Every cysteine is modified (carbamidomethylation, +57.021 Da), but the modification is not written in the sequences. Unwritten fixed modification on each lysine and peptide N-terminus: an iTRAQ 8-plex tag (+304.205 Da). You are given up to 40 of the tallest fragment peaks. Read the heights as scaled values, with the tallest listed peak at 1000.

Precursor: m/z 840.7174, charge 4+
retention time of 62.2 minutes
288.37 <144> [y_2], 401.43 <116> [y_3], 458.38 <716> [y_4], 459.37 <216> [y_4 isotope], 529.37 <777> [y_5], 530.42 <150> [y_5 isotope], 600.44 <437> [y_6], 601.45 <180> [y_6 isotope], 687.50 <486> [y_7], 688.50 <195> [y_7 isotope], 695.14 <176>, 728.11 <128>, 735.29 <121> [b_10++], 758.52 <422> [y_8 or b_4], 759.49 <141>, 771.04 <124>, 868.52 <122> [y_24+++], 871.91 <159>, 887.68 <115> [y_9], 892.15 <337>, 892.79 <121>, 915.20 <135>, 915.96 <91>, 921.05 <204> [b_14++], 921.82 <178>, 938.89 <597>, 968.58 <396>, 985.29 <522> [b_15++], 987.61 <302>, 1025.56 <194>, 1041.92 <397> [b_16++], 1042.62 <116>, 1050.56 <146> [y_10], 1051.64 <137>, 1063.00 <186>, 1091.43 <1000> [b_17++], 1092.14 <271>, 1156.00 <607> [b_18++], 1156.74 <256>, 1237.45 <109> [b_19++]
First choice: LIVQPNTRLEGSEVQLVEYEASAAGLIR
Confidence in the match: 0.99
Chemical formula: C141[13C]7H247N40[15N]O47
Calculated monoisotopic mass: 3358.8403 Da
Intensity explained: 64%
Cleavages seen: 14 of 27
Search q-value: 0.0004
Observed mass: 3358.840 Da
Stretches of unproven order: L1-Q4, P5-E10, G11-V14, E20-A21, I27-R28

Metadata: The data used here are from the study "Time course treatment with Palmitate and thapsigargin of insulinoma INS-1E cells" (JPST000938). The analysed material came from Rattus rattus. Conditions of this sample: material: INS-1E insulinoma cells; strain: INS-1E. Digestion protease: trypsin. The measurements used LTQ Orbitrap Velos as the mass spectrometer and CID for fragmentation. Fragment tolerance: 0.5 m/z.